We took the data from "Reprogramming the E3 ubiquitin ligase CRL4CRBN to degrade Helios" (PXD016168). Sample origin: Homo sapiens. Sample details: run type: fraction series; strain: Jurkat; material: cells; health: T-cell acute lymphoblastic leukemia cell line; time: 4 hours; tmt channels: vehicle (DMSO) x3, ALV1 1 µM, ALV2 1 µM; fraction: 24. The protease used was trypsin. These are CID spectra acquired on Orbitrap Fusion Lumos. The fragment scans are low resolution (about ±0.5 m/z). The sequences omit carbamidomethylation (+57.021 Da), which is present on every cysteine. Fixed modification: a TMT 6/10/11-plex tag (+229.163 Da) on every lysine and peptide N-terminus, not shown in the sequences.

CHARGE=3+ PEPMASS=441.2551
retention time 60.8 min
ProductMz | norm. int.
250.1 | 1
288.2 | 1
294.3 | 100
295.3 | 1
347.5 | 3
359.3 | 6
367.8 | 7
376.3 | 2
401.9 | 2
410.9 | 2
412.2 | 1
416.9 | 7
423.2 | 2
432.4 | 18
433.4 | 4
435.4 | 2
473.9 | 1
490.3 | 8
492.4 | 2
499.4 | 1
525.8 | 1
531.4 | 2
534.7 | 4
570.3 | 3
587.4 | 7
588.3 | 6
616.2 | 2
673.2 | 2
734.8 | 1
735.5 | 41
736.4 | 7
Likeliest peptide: GDVSFPGGK
Probability: 99%
PTMs: only the fixed ones | Elemental formula: C54[13C]8H98N12[15N]2O17 | Calculated mass: 1320.7443 Da | Matched intensity: 72% | Bonds covered: 3 of 8 | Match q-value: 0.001 | Organism: Homo sapiens | Measured neutral mass: 1320.743 Da | Residues the ladder does not order: G1-S4, G7-K9
Ion assignments: 294.3 y4^2+, 367.8 y5^2+, 416.9 b6^2+, 490.3 y3, 587.4 y4, 735.5 b5, 736.4 b5 13C